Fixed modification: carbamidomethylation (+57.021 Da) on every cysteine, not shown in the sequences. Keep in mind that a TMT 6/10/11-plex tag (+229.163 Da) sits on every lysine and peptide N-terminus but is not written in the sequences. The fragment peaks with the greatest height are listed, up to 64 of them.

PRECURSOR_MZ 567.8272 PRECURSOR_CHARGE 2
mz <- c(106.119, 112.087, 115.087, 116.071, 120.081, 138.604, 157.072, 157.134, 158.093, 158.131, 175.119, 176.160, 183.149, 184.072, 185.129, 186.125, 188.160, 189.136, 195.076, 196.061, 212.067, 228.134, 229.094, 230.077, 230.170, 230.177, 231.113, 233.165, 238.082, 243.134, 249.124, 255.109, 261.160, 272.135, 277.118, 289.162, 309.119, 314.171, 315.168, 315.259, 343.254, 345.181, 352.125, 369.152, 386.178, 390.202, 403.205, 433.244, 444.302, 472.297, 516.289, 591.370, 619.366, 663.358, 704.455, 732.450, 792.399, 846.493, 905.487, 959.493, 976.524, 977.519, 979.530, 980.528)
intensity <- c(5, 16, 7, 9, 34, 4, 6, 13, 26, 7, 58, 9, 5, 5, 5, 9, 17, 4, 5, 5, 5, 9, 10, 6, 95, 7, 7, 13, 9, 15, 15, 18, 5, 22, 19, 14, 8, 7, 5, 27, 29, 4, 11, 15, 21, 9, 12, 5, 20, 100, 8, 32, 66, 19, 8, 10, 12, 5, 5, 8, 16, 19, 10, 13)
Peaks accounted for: immonium R-17 = 112.087; immonium F = 120.081; y1-17 = 158.093; y1 = 175.119; int(IN) = 228.134; int(NN) = 229.094; intact tag = 230.170; int(FI-28) = 233.165; int(EF-28) = 249.124; int(FI) = 261.160; y2-17 = 272.135; int(EF) = 277.118; y2 = 289.162; a1 = 315.259; b1 = 343.254; y3-17 = 386.178; int(EFI) = 390.202; y3 = 403.205; a2 = 444.302; b2 = 472.297; y4 = 516.289; a3 = 591.370; b3 = 619.366; y5 = 663.358; a4 = 704.455; b4 = 732.450; y6 = 792.399; b5 = 846.493
Putative peptide: LEFINNR
Reliability: 0.99
Modified residues: only the fixed ones
Molecular formula: C48[13C]4H84N13[15N]O14
Monoisotopic mass: 1133.6396 Da
Share of listed intensity explained: 70%
Bonds covered: 6 of 6
Protein match: DREF transcription factor (Dref, O96083)
Species: Drosophila melanogaster
Neutral mass: 1133.640 Da
Order not fixed by the main ion series: none

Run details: Organism of origin: Drosophila melanogaster. Conditions of this sample: material: whole embryos; time: 3-5 h after egg laying (post-MZT); extract: iPOND streptavidin pull-down of EdU-labelled nascent chromatin; multiplexed conditions: EdU pulse and thymidine chase replicates. Digestion was done with trypsin. Fragmentation technique: HCD.